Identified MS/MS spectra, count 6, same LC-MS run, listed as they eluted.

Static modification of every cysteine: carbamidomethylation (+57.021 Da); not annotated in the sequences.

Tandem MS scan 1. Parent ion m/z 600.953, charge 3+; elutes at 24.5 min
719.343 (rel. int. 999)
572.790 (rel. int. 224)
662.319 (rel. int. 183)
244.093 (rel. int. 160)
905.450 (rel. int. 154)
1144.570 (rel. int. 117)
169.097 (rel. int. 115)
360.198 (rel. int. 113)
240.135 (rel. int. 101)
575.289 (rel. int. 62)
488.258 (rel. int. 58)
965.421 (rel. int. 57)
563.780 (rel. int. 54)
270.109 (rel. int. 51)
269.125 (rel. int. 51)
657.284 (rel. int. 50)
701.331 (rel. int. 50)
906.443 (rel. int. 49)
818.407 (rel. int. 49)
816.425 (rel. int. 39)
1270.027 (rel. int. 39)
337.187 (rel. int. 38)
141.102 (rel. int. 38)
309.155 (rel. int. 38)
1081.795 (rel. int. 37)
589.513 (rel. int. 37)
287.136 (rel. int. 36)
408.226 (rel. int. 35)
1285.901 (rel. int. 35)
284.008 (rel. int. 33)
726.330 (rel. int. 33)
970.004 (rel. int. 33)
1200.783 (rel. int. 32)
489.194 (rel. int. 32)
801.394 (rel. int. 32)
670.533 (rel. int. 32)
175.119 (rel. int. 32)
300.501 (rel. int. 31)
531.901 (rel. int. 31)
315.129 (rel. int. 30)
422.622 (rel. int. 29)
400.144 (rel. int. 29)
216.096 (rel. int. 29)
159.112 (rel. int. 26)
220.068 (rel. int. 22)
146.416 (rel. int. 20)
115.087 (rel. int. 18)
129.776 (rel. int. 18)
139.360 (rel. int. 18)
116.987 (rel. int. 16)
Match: GDAASSPAPAASVGSSQGGAR (prob. 0.99)
Modifications: none
Peak assignments: internal PA-CO (141.102), internal PA (169.097), y1 (175.119), a3 (216.096), internal APA (240.135), b3 (244.093), a4 (287.136), b4 (315.129), internal PAPA (337.187), y4 (360.198), internal PAPAA (408.226), y5 (488.258), b6 (489.194), y13-H2O++ (563.780), y13++ (572.790), y6 (575.289), b8 (657.284), y7 (662.319), y8-H2O (701.331), y8 (719.343), y9 (818.407), y10 (905.450), y13 (1144.570)

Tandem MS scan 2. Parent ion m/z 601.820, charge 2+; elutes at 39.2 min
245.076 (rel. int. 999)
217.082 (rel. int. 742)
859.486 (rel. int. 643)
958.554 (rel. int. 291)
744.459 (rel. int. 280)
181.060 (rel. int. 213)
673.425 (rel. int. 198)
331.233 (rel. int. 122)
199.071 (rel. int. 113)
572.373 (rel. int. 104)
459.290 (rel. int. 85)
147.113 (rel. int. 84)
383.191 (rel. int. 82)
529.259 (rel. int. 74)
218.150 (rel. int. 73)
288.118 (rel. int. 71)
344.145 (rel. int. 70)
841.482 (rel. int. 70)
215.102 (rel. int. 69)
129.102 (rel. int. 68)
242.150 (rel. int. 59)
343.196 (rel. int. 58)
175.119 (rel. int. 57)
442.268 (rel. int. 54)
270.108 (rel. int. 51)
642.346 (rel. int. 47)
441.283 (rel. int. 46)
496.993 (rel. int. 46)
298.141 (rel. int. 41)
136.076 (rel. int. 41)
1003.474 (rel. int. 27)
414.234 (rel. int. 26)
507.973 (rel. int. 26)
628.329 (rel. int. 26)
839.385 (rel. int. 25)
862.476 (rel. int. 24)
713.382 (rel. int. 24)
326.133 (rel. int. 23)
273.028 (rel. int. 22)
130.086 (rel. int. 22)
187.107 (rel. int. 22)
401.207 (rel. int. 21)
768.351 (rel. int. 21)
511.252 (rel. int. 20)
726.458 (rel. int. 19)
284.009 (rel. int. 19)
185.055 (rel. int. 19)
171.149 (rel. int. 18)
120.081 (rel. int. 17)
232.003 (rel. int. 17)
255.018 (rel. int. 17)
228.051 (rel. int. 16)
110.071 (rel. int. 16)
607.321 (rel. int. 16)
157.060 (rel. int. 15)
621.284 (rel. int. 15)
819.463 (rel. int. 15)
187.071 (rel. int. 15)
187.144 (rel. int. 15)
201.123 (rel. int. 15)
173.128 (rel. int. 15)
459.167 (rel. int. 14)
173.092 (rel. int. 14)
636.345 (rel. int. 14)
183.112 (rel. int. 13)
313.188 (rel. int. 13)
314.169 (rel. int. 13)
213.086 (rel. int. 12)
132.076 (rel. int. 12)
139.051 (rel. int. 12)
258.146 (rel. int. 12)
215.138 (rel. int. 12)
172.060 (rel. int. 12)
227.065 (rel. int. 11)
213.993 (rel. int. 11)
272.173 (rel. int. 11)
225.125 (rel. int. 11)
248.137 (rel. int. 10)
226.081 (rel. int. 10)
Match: DEVDATLQIAK (prob. 0.90)
Modifications: none
Peak assignments: y1-H2O (129.102), y1-NH3 (130.086), y1 (147.113), internal AT (173.092), internal DA (187.071), internal VD-CO (187.107), internal TL-CO (187.144), y2-NH3 (201.123), internal VD (215.102), internal TL (215.138), a2 (217.082), y2 (218.150), b2-H2O (227.065), internal LQ (242.150), b2 (245.076), internal DAT-H2O (270.108), internal DAT (288.118), internal QIA (313.188), b3-H2O (326.133), y3 (331.233), internal TLQ (343.196), b3 (344.145), internal ATLQ (414.234), y4-H2O (441.283), y4-NH3 (442.268), b4 (459.167), y4 (459.290), y5 (572.373), y6 (673.425), y7 (744.459), y8-H2O (841.482), y8 (859.486), y9 (958.554)

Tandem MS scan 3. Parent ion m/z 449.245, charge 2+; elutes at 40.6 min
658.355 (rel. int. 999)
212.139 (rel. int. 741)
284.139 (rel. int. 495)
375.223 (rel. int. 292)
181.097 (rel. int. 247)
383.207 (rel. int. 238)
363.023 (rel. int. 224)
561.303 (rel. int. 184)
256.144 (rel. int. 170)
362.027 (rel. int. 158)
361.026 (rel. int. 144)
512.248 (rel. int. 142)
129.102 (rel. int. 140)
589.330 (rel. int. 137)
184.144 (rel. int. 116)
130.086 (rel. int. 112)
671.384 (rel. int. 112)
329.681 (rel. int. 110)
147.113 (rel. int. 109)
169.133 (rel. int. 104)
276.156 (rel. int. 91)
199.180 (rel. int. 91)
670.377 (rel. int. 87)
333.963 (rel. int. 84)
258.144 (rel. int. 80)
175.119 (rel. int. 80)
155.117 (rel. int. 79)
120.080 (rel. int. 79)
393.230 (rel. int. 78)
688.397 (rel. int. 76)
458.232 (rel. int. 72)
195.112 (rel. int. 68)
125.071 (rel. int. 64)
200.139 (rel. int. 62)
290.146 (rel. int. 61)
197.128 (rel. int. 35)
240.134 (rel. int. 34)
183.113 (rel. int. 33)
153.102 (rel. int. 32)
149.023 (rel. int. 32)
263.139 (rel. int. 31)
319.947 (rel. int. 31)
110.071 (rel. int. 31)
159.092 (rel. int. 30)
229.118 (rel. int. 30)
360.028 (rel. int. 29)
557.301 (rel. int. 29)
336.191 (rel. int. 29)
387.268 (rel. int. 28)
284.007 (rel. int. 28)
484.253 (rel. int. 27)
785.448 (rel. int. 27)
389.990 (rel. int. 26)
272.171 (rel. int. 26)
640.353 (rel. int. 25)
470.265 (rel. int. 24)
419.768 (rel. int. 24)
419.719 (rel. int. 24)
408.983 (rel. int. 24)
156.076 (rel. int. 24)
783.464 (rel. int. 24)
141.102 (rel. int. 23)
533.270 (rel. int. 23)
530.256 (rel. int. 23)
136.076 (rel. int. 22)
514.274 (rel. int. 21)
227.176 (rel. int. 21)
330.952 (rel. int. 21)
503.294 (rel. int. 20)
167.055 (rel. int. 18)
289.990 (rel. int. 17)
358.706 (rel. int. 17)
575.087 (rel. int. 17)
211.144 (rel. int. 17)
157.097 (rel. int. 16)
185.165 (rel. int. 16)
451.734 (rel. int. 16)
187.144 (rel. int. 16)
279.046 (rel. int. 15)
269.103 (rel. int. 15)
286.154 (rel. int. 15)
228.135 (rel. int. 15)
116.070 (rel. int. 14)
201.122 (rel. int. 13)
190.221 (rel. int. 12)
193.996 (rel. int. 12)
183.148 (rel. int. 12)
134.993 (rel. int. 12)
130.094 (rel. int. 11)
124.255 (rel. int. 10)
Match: (carb)-PVPWVEK (prob. 0.99)
Modifications: carbamylation on the N-terminus
Peak assignments: y1-H2O (129.102), y1-NH3 (130.086), y1 (147.113), W immonium (159.092), a2 (212.139), b2 (240.134), y2-H2O (258.144), y2 (276.156), y5++ (329.681), y3 (375.223), internal VPW (383.207), internal PWVE (512.248), y4 (561.303), y5 (658.355)

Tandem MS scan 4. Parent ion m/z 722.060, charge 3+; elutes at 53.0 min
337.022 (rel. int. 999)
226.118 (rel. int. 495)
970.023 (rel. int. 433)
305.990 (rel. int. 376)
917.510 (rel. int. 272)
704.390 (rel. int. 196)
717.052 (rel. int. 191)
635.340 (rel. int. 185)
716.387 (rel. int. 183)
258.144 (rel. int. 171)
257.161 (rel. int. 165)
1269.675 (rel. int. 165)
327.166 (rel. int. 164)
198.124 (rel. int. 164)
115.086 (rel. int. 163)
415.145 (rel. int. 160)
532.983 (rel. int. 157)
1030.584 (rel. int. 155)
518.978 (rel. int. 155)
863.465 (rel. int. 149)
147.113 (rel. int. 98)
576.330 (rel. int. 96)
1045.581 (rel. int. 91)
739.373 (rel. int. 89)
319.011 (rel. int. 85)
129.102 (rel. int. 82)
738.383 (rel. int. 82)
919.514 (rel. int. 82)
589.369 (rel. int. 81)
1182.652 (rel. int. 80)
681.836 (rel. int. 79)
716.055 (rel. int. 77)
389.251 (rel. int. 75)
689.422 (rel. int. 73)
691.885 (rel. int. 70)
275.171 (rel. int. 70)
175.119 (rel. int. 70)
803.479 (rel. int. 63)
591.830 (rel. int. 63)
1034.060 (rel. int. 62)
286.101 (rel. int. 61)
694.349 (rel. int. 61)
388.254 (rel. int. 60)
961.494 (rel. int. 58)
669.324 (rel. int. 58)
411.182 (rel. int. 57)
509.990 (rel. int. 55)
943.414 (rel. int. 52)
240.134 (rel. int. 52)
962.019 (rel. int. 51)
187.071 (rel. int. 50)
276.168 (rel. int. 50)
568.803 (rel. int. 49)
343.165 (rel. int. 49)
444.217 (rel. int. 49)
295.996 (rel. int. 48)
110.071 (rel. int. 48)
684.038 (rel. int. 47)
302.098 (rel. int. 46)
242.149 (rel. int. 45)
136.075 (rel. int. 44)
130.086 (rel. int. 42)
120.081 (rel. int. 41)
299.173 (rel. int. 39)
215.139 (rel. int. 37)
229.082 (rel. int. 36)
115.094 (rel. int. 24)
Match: PQTLNDLISHQDILSTIQK (prob. 0.99)
Modifications: none
Peak assignments: H immonium (110.071), y1-H2O (129.102), y1-NH3 (130.086), y1 (147.113), a2 (198.124), internal TL (215.139), b2 (226.118), internal IQ (242.149), y2-H2O (257.161), y2-NH3 (258.144), y2 (275.171), a3 (299.173), b3 (327.166), y3 (388.254), y5 (576.330), y10++ (591.830), y11++ (635.340), b6 (669.324), b12++ (681.836), y6 (689.422), y12++ (691.885), precursor-H2O+++ (716.055), precursor-NH3+++ (716.387), b13++ (738.383), y16++ (919.514), y17++ (970.023), y18++ (1034.060), y9 (1045.581), y10 (1182.652), y11 (1269.675)

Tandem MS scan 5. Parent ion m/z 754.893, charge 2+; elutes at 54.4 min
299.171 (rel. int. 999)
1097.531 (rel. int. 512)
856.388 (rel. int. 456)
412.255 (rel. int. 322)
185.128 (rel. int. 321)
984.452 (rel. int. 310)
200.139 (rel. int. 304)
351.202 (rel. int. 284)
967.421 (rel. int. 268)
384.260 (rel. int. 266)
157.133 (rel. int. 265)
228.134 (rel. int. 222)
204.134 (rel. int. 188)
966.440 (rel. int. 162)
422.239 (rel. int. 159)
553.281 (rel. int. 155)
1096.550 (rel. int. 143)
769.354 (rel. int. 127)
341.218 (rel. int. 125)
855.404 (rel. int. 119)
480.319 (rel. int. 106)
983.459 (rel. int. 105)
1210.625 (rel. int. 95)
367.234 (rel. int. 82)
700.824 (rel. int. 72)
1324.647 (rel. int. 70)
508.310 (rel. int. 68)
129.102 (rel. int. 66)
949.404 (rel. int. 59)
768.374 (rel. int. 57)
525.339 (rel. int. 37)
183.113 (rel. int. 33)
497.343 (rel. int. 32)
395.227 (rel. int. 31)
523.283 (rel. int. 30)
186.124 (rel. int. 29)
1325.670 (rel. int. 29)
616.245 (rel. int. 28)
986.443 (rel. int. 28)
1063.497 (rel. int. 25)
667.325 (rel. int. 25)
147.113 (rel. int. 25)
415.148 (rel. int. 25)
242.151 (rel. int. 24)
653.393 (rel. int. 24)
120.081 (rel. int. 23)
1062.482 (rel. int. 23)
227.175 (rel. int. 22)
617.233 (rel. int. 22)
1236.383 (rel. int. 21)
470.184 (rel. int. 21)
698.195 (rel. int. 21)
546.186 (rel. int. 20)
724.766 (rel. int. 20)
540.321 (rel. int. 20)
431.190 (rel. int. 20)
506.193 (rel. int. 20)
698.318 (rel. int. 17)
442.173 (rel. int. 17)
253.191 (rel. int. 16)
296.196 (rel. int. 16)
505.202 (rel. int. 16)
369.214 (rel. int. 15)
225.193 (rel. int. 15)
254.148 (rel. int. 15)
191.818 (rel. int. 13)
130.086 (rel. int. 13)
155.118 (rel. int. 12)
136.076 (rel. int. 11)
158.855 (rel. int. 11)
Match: ALNILQSTN(deam)MAFGK (prob. 0.90); ALNILQ(deam)STNMAFGK (prob. 0.05)
Same sequence; the site is what is uncertain.
Modifications: deamidation on N9
Peak assignments, taking the likeliest candidate: F immonium (120.081), y1-H2O (129.102), y1-NH3 (130.086), y1 (147.113), a2 (157.133), b2 (185.128), y2-H2O (186.124), internal LN-CO (200.139), y2 (204.134), internal IL (227.175), internal LN (228.134), internal LQ (242.151), b3 (299.171), internal LNI (341.218), y3 (351.202), a4 (384.260), b4-NH3 (395.227), b4 (412.255), y4 (422.239), a5 (497.343), b5-NH3 (508.310), b5 (525.339), y5 (553.281), b6 (653.393), y7 (769.354), y8 (856.388), y9-H2O (966.440), y9-NH3 (967.421), y9 (984.452), y10 (1097.531), y12 (1324.647)

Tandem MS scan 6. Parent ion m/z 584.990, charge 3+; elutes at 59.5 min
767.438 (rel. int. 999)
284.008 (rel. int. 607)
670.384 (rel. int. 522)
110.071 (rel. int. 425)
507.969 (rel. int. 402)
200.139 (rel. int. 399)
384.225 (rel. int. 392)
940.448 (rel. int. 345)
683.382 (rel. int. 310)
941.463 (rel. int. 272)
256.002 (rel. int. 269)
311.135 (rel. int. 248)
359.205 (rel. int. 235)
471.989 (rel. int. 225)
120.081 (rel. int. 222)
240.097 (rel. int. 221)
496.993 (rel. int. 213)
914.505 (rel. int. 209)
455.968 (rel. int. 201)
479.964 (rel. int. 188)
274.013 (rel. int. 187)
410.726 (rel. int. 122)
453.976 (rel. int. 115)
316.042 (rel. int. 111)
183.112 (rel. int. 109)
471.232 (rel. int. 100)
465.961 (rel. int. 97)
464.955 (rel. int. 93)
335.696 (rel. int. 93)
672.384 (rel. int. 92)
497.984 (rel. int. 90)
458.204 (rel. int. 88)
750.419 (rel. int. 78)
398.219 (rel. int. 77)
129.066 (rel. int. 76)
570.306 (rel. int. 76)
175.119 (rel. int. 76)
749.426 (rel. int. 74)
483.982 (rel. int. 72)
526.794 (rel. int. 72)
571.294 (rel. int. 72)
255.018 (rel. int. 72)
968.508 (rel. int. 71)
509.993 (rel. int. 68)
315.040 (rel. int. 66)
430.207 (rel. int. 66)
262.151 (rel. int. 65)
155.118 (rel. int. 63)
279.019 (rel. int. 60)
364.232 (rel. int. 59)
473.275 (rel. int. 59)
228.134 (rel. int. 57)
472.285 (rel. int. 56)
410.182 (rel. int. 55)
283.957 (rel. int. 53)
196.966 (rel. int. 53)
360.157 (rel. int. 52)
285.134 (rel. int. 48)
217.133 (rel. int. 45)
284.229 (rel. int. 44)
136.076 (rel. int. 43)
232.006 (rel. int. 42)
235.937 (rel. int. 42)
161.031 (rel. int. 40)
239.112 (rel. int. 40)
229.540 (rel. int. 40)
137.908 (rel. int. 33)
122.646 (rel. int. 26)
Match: QQAFLLHFPPTLPSR selected as M+1 (prob. 0.90)
Modifications: none
Peak assignments: H immonium (110.071), F immonium (120.081), y1 (175.119), y4-NH3++ (228.134), b2-H2O (239.112), b2-NH3 (240.097), y2 (262.151), internal HF (285.134), b3-NH3 (311.135), y6++ (335.696), y3 (359.205), internal LLH (364.232), y7++ (384.225), internal LHF (398.219), b7-H2O++ (410.726), b4-NH3 (458.204), y4 (472.285), b5-H2O (570.306), b5-NH3 (571.294), y6 (670.384), b6-H2O (683.382), y7-H2O (749.426), y7-NH3 (750.419), y7 (767.438), y8 (914.505), b8-NH3 (968.508)

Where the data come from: The sample comes from Homo sapiens. Cleavage enzyme: trypsin. Fragmented using HCD.